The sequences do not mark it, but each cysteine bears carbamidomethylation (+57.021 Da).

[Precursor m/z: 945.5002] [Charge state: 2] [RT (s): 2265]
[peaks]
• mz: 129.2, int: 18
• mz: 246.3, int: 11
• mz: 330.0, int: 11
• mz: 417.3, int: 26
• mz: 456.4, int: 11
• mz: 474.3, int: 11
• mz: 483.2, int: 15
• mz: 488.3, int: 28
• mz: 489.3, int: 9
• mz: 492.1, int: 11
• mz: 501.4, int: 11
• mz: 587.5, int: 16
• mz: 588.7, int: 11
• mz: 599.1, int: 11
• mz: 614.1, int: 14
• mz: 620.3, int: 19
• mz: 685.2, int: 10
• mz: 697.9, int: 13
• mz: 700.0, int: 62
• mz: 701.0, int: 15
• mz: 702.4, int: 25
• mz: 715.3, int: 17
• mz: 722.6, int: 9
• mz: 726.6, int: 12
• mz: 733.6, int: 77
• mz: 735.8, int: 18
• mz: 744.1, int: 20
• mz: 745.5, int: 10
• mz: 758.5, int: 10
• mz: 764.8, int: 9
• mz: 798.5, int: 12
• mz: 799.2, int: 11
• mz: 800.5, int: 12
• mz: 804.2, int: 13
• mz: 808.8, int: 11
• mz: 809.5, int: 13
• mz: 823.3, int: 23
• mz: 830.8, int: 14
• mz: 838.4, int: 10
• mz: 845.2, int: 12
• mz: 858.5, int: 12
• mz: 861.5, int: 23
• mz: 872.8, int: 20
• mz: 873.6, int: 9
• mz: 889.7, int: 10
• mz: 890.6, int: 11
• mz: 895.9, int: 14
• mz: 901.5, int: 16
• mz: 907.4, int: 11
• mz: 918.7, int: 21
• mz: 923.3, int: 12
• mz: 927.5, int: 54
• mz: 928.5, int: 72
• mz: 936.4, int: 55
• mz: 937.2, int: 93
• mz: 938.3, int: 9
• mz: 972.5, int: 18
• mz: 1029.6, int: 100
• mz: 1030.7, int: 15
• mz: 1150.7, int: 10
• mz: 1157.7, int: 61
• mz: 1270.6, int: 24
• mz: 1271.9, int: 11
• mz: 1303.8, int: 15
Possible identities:
* SSTTDKIKGAANEVAGNVK	almost certain, 99%
Modifications: none | Formula: C78H136N24O30 | Precursor mass error: +0.2 ppm | Share of listed intensity explained: 48% | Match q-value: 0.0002 | Protein: CsbD family protein (BK022_12065, A0A1S1P5K7) | Location: 2-20 | Organism: Methylorubrum extorquens | Neutral mass: 1888.986 Da
Peak assignments: y2 at 246.3; y4 at 417.3; y5 at 488.3; y6 at 587.5; y10 at 972.5; y11 at 1029.6; y12 at 1157.7; y13 at 1270.6; y14^2 at 700.0; y17^2 at 858.5; b5 at 492.1; b6 at 620.3; b7 at 733.6; b8 at 861.5; b9 at 918.7; b13 at 1303.8; y1-H2O at 129.2; b5-H2O at 474.3; b7-H2O at 715.3; y9 or b9-NH3 at 901.5; prec-H2O^2 at 936.4; y5 iso1 at 489.3; y11 iso1 at 1030.7

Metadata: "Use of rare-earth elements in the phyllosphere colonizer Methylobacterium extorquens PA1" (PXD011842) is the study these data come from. Biological source: Methylorubrum extorquens PA1. Sample details: strain: PA1; material: bacterial cells. For digestion, trypsin was used. Recorded with HCD fragmentation (instrument: Orbitrap Fusion). Fragment m/z values are accurate only to about 0.5.